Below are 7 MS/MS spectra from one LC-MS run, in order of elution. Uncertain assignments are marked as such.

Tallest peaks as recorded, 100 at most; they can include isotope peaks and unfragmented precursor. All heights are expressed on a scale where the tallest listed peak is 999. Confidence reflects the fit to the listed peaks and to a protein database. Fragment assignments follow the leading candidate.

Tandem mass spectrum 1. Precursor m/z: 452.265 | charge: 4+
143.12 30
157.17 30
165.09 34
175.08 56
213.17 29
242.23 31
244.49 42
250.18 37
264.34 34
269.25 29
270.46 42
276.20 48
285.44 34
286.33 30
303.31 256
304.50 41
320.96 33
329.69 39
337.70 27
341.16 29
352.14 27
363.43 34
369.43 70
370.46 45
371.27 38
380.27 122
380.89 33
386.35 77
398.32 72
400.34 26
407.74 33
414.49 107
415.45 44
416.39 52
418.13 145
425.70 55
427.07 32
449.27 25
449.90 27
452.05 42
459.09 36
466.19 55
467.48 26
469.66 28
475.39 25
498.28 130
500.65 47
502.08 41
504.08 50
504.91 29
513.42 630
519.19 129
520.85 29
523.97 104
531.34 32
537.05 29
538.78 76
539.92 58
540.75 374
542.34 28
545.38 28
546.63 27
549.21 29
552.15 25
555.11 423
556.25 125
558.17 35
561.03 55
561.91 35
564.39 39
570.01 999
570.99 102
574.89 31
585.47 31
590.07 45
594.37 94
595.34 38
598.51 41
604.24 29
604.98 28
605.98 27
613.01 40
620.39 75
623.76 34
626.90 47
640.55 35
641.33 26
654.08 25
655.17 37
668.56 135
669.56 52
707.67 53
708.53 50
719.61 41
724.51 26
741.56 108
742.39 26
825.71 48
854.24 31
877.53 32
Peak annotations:
  303.31 y2 +QR
  741.56 y6
  513.42 y8++ +KR
  570.01 y9++ +L
  418.13 y10+++ +I
  369.43 b3 +RIV
  498.28 b4 +E
  668.56 b6 +GI
  669.56 b6 iso1
  742.39 y6 iso1
Match: RIVEGILKRPPDEQR [high]

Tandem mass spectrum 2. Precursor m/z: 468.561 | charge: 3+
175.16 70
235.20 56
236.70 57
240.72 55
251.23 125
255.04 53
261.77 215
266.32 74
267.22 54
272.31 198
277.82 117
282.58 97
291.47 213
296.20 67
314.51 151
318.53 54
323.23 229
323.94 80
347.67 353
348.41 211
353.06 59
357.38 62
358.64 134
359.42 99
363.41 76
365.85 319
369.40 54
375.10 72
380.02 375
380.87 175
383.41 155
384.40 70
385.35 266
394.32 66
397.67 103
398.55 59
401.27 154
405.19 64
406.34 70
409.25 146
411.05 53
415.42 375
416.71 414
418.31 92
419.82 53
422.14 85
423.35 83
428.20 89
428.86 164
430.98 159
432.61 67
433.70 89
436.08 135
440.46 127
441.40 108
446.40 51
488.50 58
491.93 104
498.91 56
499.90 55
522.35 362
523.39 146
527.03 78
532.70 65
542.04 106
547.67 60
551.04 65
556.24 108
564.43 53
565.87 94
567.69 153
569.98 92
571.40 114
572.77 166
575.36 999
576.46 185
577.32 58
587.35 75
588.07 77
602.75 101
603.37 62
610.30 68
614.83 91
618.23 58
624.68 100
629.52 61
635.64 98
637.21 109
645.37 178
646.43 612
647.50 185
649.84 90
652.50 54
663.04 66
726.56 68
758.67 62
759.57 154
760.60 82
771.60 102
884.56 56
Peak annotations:
  446.40 y4
  575.36 y5 +E
  646.43 y6 +A
  759.57 y7 +L
  251.23 b2 +LH
  645.37 b5 +C[+57.0215]SM[+15.9949]
  323.23 b5++
  380.02 b6++ +L
  415.42 b7++ +A
  572.77 b10++ +EDA
  576.46 y5 iso1
  647.50 y6 iso1
  760.60 y7 iso1
Match: LHC[+57.0215]SM[+15.9949]LAEDAIK [moderate]

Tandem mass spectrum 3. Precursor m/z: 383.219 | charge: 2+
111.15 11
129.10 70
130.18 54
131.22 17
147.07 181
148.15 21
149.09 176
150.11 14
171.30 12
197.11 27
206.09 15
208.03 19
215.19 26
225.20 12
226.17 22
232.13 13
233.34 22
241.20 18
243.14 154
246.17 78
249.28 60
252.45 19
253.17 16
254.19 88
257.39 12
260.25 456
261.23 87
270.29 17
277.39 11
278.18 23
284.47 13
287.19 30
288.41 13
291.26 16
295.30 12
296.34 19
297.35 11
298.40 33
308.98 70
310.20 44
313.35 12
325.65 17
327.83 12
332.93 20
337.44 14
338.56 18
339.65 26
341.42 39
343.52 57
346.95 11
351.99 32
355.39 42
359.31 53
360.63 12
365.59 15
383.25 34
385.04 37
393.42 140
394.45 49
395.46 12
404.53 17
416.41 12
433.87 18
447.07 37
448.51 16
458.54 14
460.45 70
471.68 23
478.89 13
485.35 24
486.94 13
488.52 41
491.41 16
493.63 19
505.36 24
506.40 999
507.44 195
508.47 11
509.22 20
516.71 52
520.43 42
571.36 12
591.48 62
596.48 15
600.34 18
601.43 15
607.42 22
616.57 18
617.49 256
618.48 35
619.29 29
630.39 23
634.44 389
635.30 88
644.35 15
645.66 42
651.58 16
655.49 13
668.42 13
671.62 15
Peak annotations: no assignments
Match: unidentified

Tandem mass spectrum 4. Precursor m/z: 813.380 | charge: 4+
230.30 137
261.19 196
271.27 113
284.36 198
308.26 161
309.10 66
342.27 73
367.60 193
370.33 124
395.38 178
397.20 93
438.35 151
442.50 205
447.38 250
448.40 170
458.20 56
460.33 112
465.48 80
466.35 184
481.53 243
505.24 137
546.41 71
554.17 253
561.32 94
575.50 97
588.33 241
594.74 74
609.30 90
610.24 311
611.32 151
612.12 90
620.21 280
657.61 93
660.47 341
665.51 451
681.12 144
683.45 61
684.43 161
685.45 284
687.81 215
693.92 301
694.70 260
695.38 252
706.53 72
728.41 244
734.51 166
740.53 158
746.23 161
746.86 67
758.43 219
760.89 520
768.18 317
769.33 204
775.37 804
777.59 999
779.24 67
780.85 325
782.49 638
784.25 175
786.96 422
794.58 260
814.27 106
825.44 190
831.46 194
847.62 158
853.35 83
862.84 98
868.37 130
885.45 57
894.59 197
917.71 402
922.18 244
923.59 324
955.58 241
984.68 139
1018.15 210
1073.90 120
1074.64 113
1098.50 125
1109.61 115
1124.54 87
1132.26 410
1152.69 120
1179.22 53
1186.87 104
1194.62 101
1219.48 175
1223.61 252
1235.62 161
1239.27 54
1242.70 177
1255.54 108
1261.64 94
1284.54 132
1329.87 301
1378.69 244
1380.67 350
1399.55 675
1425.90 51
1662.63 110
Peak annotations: no assignments
Match: no peptide assigned

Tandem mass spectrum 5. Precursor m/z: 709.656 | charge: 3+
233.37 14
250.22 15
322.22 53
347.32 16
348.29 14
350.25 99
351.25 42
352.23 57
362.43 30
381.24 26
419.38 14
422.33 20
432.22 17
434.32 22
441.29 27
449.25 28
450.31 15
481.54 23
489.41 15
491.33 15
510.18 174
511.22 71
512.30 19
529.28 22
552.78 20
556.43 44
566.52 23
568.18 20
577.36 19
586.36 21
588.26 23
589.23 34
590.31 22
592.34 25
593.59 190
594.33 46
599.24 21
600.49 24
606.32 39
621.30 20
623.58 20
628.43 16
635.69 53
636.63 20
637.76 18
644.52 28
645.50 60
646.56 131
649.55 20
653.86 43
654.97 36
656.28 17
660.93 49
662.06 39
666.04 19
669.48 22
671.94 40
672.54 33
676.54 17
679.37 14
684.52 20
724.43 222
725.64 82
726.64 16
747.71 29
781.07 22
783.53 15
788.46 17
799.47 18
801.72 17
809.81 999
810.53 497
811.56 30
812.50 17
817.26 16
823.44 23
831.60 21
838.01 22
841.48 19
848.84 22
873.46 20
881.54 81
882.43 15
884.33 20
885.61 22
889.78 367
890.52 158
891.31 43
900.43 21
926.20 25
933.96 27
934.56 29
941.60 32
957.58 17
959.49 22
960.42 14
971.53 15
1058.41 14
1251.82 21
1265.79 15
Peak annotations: no assignments
Match: unknown

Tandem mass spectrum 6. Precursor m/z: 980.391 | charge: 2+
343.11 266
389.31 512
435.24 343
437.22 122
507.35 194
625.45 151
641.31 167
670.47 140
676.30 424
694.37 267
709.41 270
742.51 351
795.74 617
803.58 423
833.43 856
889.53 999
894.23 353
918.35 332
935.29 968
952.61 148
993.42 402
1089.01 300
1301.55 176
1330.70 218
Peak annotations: no assignments
Match: no confident match

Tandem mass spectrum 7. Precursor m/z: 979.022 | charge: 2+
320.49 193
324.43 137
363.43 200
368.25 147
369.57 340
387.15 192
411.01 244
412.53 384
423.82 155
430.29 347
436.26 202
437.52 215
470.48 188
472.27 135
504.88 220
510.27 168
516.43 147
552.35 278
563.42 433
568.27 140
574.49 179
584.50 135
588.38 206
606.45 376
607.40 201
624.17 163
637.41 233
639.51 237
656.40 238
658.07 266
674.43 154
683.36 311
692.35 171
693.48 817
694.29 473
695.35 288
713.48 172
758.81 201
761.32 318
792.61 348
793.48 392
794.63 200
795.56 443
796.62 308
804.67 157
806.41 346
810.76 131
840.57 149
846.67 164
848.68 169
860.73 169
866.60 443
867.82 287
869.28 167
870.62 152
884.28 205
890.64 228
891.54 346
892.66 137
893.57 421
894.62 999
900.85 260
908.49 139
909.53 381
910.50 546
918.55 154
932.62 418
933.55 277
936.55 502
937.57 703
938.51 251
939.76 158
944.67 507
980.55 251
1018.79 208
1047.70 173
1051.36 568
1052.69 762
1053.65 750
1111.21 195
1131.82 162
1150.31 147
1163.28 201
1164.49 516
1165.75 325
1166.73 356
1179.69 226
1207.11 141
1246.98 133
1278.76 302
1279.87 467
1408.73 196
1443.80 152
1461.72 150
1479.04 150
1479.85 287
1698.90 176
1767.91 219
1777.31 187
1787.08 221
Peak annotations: no assignments
Match: unassigned

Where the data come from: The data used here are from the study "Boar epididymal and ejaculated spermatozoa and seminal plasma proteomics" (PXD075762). Taxon: Sus scrofa domesticus. Sample details: strain: Pietrain; material: ejaculated spermatozoa; health: mature fertile; fraction: gel band 17; extract: SDS extraction, SDS-PAGE in-gel tryptic digest. Digested with trypsin. Spectra were acquired by CID fragmentation; the instrument was LTQ Orbitrap Velos. Fragment tolerance: 0.5 m/z.